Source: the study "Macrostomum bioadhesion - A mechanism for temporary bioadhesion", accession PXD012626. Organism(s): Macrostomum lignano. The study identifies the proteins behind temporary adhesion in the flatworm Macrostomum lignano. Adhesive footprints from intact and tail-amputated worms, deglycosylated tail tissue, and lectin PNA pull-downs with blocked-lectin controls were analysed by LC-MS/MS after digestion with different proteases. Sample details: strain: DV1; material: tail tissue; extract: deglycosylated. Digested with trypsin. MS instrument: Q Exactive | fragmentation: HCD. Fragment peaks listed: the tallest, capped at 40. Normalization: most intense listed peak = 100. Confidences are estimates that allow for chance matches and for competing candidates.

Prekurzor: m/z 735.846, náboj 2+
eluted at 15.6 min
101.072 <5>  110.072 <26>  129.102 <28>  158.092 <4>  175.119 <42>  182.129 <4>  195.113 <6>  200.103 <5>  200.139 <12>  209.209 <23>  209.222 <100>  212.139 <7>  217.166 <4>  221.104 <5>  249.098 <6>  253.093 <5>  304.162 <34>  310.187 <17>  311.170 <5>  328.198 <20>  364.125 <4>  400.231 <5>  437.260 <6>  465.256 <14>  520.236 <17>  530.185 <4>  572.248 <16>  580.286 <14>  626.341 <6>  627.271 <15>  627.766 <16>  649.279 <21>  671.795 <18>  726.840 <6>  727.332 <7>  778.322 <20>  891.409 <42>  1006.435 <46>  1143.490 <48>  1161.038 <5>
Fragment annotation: y1 at 175.119; y2 at 304.162; y4 at 520.236; y5 at 649.279; y6 at 778.322; y7 at 891.409; y8 at 1006.435; y9 at 1143.490; y9++ at 572.248; y11++ at 671.795; b2 at 200.139; b3 at 328.198; b4 at 465.256; b5 at 580.286; y1-NH3 at 158.092; y10-H2O++ at 627.271; y10-NH3++ at 627.766; b2-H2O at 182.129; b3-H2O at 310.187; b3-NH3 at 311.170; a4 at 437.260; prec-H2O++ at 726.840; prec-NH3++ at 727.332; int. AQ at 200.103; int. HD at 253.093; imm. Q at 101.072; imm. H at 110.072
Possible sequences: {"KAQHDLEESEER": "99%"}
PTMs: none
Calculated mass: 1469.6746 Da
Intensity explained: 70%
Cleavages seen: 10 of 11
Measured neutral mass: 1469.677 Da
Order not shown by the fragments: S9-E10